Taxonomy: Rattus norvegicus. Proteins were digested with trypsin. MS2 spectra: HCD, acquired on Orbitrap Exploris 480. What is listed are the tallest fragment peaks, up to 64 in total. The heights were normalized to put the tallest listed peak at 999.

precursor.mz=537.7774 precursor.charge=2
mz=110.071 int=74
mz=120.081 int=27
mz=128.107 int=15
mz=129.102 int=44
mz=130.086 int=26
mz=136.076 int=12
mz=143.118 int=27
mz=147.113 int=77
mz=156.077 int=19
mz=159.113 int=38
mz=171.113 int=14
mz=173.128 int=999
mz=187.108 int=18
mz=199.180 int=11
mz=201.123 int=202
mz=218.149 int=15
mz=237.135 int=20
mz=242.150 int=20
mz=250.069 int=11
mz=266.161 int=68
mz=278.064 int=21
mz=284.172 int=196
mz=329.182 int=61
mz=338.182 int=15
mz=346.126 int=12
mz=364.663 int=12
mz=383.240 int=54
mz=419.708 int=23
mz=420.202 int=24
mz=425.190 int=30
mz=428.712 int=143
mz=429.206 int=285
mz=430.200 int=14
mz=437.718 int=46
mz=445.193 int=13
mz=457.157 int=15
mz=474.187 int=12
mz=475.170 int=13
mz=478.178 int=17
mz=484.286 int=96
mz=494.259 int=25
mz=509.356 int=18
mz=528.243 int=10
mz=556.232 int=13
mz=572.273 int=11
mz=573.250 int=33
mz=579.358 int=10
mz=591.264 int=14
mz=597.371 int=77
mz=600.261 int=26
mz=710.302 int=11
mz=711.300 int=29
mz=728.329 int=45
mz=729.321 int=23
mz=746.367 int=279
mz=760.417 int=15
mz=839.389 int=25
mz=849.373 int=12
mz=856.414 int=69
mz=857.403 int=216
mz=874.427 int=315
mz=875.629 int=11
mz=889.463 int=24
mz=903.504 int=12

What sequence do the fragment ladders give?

Neutral precursor mass: 1073.540 Da, from m/z 537.7774 at charge 2+.

From a start of water plus a proton (19.018), the y ions read from the C-terminal end:
y1 147.113: +128.095 = K
y2 284.172: +137.059 = H
y3 383.240: +99.068 = V
y4 484.286: +101.046 = T
y5 597.371: +113.085 = L/I
y6 746.367: +148.996 = C(+45.99)
y7 874.427: +128.060 = Q
Interval from the last y ion to the full peptide (MH+): 200.12 = a gap, perhaps L/I + S, or T + V

Reading from the N-terminal end, the b series starts at a proton (1.007):
b2 201.123: +200.116 = a gap, perhaps L/I + S, or T + V
b3 329.182: +128.059 = Q
b4 478.178: +148.996 = C(+45.99)
b5 591.264: +113.086 = L/I

The steps fix <200.116>QC(+45.99)LTVHK, where a mass stands for residues that they leave open. Any L could be I.

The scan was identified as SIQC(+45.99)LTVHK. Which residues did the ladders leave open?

200.116: SI, 200.116 by calculation
Whole peptide: calculated 1073.536 Da, measured 1073.540.

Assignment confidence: 99%
Peak labels:
| m/z | ion |
|---|---|
| 110.071 | immonium H |
| 129.102 | y1-H2O |
| 130.086 | y1-NH3 |
| 147.113 | y1 |
| 173.128 | a2 |
| 201.123 | b2 |
| 237.135 | internal-VH |
| 242.150 | internal-IQ |
| 250.069 | internal-QC(+45.99)-CO |
| 266.161 | y2-H2O |
| 278.064 | internal-QC(+45.99) |
| 284.172 | y2 |
| 329.182 | b3 |
| 338.182 | internal-TVH |
| 383.240 | y3 |
| 428.712 | y7-H2O^2 |
| 429.206 | y7-NH3^2 |
| 437.718 | y7^2 |
| 478.178 | b4 |
| 484.286 | y4 |
| 494.259 | y8^2 |
| 573.250 | b5-H2O |
| 579.358 | y5-H2O |
| 591.264 | b5 |
| 597.371 | y5 |
| 746.367 | y6 |
| 856.414 | y7-H2O |
| 857.403 | y7-NH3 |
| 874.427 | y7 |